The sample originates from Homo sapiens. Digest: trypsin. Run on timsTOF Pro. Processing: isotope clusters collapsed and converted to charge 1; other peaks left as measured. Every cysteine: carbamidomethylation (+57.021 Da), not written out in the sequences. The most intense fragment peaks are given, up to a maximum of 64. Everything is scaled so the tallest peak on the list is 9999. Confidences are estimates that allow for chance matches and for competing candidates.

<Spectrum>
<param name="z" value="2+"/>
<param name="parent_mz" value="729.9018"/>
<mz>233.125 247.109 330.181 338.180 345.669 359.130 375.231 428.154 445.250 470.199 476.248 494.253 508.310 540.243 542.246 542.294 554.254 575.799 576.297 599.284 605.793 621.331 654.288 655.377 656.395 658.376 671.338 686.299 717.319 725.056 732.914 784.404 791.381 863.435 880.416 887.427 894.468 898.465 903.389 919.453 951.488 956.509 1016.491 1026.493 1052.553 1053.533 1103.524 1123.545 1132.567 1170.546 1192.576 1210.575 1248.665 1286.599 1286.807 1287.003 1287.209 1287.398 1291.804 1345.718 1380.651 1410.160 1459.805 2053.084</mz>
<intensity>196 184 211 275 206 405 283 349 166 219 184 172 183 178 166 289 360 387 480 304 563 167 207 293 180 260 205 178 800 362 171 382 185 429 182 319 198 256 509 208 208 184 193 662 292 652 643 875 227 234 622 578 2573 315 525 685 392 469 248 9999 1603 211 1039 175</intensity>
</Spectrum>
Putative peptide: IPPVTFINEGPFK - 0.90
Theoretical neutral mass: 1457.7919 Da | Precursor error: -1.9 ppm | Share of listed intensity explained: 39% | Backbone bonds with an ion: 4 of 12 | Protein match: Angiopoietin-related protein 1 (ANGPTL1, O95841) | Protein positions: 266-278 | Protein's organism: Homo sapiens | Measured neutral mass: 1457.789 Da | Order taken from the database: P3-T5, I7-K13
Fragment annotation: y8 = 951.49 | y8++ = 476.25 | y11 = 1248.67 | y12 = 1345.72 | b5 = 508.31 | b6 = 655.38 | int(PPVTF) = 542.29